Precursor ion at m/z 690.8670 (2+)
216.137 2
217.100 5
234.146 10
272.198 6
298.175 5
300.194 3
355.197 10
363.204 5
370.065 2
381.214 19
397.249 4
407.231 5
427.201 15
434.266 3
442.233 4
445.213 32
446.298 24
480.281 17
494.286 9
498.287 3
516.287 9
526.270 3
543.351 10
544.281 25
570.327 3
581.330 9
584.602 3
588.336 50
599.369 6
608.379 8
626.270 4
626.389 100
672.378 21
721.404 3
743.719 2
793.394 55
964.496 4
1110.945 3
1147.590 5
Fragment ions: 234.146 y2 +SK; 434.266 y3 +K[Lactyl]; 588.336 y5 +PG; 494.286 b4; 793.394 b7 +PSD; 1147.590 b10 +PGK[Lactyl]; 216.137 y2-H2O; 570.327 y5-H2O; 355.197 internal PGK[Lactyl]; 442.233 internal PGK[Lactyl]S
Peptide matches: {"LSHRPSDPGK[Lactyl]SK": "40%"}
Neutral mass: 1379.719 Da

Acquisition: The sample was taken from Homo sapiens. Conditions of this sample: strain: HepG2; material: cells; health: hepatoblastoma; genotype: wild type; extract: lysine lactylation peptide enrichment (pan anti-Kla). The digest was prepared with trypsin. Instrument: Q Exactive HF (fragmentation by HCD).